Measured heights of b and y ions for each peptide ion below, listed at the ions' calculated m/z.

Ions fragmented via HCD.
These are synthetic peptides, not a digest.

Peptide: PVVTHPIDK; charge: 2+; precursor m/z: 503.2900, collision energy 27
(147.11 110) [y1];(197.13 590) [b2];(262.14 120) [y2];(296.20 130) [b3];
(397.24 30) [b4];(405.23 100) [y7^2];(430.24 70) [b8^2];(454.76 140) [y8^2];
(472.28 310) [y4];(534.30 100) [b5];(609.34 90) [y5];(710.38 340) [y6];
(744.44 40) [b7];(809.45 1000) [y7];(859.47 70) [b8];(908.52 240) [y8]

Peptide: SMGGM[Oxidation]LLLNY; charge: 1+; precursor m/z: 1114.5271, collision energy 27
(296.12 101) [y2];(333.12 40) [b4];(409.21 51) [y3];(480.16 283) [b5];
(522.29 51) [y4];(593.24 788) [b6];(635.38 91) [y5];(706.33 1000) [b7];
(819.41 485) [b8];(896.45 30) [y8];(933.45 242) [b9]

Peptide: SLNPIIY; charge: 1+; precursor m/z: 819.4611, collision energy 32
(182.08 60) [y1];(201.12 350) [b2];(295.17 670) [y2];(315.17 1000) [b3];
(412.22 960) [b4];(505.30 810) [y4];(525.30 650) [b5];(638.39 250) [b6]

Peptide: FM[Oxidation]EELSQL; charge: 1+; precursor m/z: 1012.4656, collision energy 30
(260.16 80) [y2];(295.11 900) [b2];(347.19 90) [y3];(424.15 720) [b3];
(460.28 30) [y4];(553.20 1000) [b4];(666.28 220) [b5];(753.31 100) [b6];
(881.37 40) [b7]

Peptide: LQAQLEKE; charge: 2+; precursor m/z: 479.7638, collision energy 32
(148.06 130) [y1];(242.15 660) [b2];(276.16 560) [y2];(313.19 210) [b3];
(405.20 290) [y3];(441.25 80) [b4];(518.28 320) [y4];(646.34 140) [y5];
(717.38 1000) [y6];(845.44 190) [y7]

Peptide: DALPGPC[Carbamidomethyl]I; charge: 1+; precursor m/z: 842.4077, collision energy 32
(187.07 30) [b2];(292.13 120) [y2];(300.16 20) [b3];(389.19 580) [y3];
(446.21 190) [y4];(543.26 1000) [y5];(656.34 40) [y6]